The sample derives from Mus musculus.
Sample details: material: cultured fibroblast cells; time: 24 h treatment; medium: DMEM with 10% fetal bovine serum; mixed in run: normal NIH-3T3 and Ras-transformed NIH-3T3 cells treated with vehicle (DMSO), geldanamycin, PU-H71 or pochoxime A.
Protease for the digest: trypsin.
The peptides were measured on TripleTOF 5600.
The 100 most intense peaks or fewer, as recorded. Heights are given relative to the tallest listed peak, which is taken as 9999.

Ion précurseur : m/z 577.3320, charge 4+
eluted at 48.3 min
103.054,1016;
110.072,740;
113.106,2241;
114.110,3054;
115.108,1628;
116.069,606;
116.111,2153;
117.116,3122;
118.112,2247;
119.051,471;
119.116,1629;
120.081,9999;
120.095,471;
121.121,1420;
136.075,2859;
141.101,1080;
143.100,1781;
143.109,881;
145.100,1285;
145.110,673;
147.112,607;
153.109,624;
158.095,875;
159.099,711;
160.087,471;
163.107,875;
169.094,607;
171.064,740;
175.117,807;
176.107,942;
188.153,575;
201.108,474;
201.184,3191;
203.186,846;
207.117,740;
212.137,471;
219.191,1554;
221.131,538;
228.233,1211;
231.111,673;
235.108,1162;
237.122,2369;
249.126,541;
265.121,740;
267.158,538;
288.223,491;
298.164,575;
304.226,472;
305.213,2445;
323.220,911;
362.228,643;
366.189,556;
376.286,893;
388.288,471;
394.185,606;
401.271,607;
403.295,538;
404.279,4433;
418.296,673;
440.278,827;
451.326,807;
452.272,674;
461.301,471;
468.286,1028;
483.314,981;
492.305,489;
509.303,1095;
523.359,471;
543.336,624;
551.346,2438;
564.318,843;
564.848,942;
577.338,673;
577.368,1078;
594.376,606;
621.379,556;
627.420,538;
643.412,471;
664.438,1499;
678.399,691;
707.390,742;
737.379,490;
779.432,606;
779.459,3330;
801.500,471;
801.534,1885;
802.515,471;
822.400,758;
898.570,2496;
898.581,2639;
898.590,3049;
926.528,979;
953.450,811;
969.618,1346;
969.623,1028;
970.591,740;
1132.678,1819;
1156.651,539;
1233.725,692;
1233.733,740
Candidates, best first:
1. (itraq8)-VFLDFFTYAPPK(itraq8)PR (prob. 99%)
Modified residues: an iTRAQ 8-plex tag on the N-terminus and an iTRAQ 8-plex tag on K12
Precursor error: -4.1 ppm
Share of listed intensity explained: 41%
Bonds covered: 11 of 13
Measured neutral mass: 2305.299 Da
Order taken from the database: P11-P13
Assignments: 404.279 b_1, 779.459 b_4, 117.116 tag reporter, 114.110 tag reporter, 136.075 Imm-Y, 898.581 y_5, 305.213 intact tag, 551.346 b_2, 118.112 tag reporter, 113.106 tag reporter, 116.111 tag reporter, 801.534 y_4, 1132.678 y_7, 119.116 tag reporter, 115.108 tag reporter, 664.438 b_3, 121.121 tag reporter, 969.618 y_6, 926.528 b_5, 376.286 a_1, 158.095 y_1-NH3, 175.117 y_1, 1233.725 y_8, 577.338 prec++++, 401.271 y_4++, 1156.651 b_7-H2O, 523.359 a_2